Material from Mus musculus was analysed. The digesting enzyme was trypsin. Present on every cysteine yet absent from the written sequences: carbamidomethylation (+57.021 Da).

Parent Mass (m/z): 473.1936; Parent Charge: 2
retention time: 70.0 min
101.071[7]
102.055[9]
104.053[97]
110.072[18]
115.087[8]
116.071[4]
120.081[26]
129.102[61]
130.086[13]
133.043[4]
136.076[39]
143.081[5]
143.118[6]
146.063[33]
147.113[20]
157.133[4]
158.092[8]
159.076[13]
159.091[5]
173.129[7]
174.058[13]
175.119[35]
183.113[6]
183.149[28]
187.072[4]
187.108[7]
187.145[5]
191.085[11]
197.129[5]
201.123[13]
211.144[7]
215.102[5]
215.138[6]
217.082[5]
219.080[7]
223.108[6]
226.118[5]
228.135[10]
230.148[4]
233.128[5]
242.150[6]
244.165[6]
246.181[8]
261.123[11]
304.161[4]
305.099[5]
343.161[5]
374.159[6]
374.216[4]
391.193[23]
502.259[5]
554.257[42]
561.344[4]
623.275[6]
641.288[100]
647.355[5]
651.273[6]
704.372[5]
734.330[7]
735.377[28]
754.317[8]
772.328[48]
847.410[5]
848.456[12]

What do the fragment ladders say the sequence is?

Precursor m/z 473.1936, charge 2+, neutral mass 944.373 Da.

y-ion series, C-terminus onward, starting at 19.018 (water plus a proton):
y1 175.119: +156.101 = R
y2 304.161: +129.042 = E
y3 391.193: +87.032 = S
y4 554.257: +163.064 = Y
y5 641.288: +87.031 = S
y6 772.328: +131.040 = M
Remaining mass between the last y ion and MH+: 173.05 = M with the terminal +42.01

Reading the b ions from the N-terminus, with a proton (1.007) as the start:
b1 174.058: +173.051 = M with the terminal +42.01
b2 305.099: +131.041 = M

The peptide [Acetyl]-MMSYSER is the match, with a theoretical mass of 944.373 Da.

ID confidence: secure, 99%
Peaks accounted for: imm(E) = 102.055, imm(M) = 104.053, imm(Y) = 136.076, a1 = 146.063, y1-NH3 = 158.092, b1 = 174.058, y1 = 175.119, internal MS-CO = 191.085, internal SE = 217.082, internal MS = 219.080, y2 = 304.161, b2 = 305.099, y3 = 391.193, y4 = 554.257, y5-H2O = 623.275, y5 = 641.288, y6-H2O = 754.317, y6 = 772.328